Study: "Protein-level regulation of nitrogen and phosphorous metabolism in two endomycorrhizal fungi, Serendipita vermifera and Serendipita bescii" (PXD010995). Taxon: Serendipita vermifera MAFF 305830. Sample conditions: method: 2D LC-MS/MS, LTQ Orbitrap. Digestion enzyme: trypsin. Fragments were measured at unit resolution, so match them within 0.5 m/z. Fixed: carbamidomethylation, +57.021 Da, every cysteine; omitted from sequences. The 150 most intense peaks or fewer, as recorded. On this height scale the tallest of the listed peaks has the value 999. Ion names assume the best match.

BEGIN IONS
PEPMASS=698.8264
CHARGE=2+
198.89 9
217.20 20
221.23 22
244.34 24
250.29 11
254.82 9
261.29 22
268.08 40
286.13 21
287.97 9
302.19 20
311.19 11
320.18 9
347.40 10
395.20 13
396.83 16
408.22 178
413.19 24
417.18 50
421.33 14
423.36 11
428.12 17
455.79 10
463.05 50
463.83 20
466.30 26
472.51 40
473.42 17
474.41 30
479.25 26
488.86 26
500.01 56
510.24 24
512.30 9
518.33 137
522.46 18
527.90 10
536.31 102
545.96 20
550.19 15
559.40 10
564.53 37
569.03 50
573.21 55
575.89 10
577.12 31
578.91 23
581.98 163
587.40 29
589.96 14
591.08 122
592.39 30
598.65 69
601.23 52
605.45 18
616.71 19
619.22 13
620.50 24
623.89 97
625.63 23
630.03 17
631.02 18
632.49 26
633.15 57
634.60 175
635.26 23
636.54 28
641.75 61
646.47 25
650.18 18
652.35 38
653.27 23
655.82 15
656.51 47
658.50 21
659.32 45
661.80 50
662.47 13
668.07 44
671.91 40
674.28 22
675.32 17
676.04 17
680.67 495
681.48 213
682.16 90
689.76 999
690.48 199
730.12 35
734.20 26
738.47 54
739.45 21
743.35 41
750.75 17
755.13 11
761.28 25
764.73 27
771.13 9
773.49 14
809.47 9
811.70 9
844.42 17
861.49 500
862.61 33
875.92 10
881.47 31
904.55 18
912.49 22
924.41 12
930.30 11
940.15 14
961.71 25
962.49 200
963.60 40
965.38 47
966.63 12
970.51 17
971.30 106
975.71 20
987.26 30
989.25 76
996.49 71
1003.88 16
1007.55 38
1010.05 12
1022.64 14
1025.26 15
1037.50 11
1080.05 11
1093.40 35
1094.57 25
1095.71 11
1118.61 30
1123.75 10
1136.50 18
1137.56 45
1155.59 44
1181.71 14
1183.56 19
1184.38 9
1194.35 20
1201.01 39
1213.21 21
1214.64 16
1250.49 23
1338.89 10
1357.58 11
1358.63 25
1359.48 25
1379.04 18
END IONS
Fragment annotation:
261.29,y2
286.13,b3-H2O
408.22,y3
417.18,b4-H2O
518.33,b5-H2O
536.31,b5
581.98,y10-H2O^2+
591.08,y10^2+
633.15,b6
689.76,parent-H2O^2+
743.35,b7-H2O
761.28,b7
861.49,y7
862.61,y7 isotope
962.49,y8
963.60,y8 isotope
971.30,b9-H2O
1093.40,y9
1094.57,y9 isotope
1118.61,b10-H2O
1250.49,b11
Proposed peptide: DTSMTPQDIFNK
ID confidence: 0.99
Modifications: none | Theoretical neutral mass: 1395.6340 Da | Precursor error: +3.0 ppm | Species: Serendipita vermifera | Measured neutral mass: 1395.638 Da | Order not shown by the fragments: D1-T2, D8-I9